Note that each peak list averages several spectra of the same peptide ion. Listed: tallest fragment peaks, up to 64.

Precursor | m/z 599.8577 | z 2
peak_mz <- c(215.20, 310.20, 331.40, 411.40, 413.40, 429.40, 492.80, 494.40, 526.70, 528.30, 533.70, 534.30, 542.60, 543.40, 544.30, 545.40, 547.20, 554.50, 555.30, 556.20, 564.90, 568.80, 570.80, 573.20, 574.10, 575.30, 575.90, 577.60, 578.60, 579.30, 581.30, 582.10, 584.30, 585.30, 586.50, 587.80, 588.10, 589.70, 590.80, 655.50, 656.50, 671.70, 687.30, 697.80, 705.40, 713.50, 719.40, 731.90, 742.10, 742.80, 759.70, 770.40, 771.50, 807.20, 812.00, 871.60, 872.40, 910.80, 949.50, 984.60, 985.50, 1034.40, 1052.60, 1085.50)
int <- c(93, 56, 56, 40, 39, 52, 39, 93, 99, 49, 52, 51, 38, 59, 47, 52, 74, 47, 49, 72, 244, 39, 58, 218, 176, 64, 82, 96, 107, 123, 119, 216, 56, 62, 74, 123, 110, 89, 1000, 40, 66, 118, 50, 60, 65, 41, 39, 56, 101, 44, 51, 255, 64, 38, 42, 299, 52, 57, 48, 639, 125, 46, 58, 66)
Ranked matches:
* ITLTYIYAIK (99%)
Modified residues: none
Elemental formula: C59H95N11O15
Monoisotopic mass: 1197.7009 Da
Bond coverage: 7 of 9
Protein match: Mitochondrial 15S rRNA processing factor ppr3 (ppr3, O42955)
Residues: 569-578
Taxon: Schizosaccharomyces pombe
Fragment matches: 215.20 = b(2), 310.20 = b(3)-H2O, 331.40 = y(3), 411.40 = b(4)-H2O, 429.40 = b(4), 494.40 = y(4), 543.40 = y(9)^2, 590.80 = prec-H2O^2, 705.40 = b(6), 770.40 = y(6), 771.50 = y(6) isotope, 871.60 = y(7), 872.40 = y(7) isotope, 984.60 = y(8), 985.50 = y(8) isotope, 1052.60 = b(9)

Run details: Sample: Schizosaccharomyces pombe. Ions fragmented via CID. Fragments were measured at unit resolution, so match them within 0.5 m/z.